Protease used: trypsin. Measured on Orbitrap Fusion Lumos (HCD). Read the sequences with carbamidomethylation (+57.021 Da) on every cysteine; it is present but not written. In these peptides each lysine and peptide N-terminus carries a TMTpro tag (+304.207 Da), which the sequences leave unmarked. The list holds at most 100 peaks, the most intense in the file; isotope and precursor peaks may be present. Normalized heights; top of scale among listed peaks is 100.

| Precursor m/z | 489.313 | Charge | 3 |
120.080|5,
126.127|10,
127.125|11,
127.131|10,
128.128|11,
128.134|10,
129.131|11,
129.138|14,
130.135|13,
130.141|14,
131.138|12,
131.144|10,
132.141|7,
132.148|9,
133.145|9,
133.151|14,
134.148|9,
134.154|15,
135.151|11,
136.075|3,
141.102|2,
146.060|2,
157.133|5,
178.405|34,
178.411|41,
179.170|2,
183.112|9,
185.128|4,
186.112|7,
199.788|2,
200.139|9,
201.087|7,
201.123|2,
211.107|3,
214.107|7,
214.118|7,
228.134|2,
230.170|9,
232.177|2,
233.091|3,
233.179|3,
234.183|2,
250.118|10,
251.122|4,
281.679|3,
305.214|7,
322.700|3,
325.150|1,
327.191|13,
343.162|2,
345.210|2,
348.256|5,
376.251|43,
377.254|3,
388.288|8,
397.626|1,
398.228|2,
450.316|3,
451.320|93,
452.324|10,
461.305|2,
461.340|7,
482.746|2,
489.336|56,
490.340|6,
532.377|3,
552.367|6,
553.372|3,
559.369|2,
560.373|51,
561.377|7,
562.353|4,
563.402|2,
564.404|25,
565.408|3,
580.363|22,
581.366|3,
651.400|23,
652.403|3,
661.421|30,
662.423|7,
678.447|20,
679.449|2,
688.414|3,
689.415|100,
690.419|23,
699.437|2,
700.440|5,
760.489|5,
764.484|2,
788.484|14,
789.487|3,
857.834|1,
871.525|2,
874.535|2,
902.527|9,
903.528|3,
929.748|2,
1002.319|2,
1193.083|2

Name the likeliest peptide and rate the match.
ALAEVNLK
How sure: 99%

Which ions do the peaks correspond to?
126.127	tag reporter
127.125	tag reporter
127.131	tag reporter
128.128	tag reporter
128.134	tag reporter
129.131	tag reporter
129.138	tag reporter
130.135	tag reporter
130.141	tag reporter
131.138	tag reporter
131.144	tag reporter
132.141	tag reporter
132.148	tag reporter
133.145	tag reporter
133.151	tag reporter
134.148	tag reporter
134.154	tag reporter
135.151	tag reporter
157.133	internal-LA-CO
185.128	internal-LA
200.139	internal-NL-CO
201.087	internal-AE
214.118	internal-VN
228.134	internal-NL
305.214	cleaved tag
325.150	internal-EVN-H2O
343.162	internal-EVN
348.256	a1+
376.251	b1+
377.254	b1+ M+1
451.320	y1+
452.324	y1+ M+1
461.340	a2+
532.377	a3+
560.373	b3+
561.377	b3+ M+1
564.404	y2+
565.408	y2+ M+1
661.421	y3-NH3+
662.423	y3-NH3+ M+1
678.447	y3+
679.449	y3+ M+1
689.415	b4+
690.419	b4+ M+1
760.489	y4-NH3+
788.484	b5+
789.487	b5+ M+1
874.535	a6+
902.527	b6+
903.528	b6+ M+1

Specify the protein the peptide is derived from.
Exosome complex component RRP43 (EXOSC8, Q96B26), residues 175 to 182.

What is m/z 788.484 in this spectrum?
Peak m/z 788.484 -> b5+: the first 5 residues (ALAEV), charge 1+.

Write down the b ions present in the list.
b1, b3, b4, b5 and b6.

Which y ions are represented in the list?
y1, y2 and y3.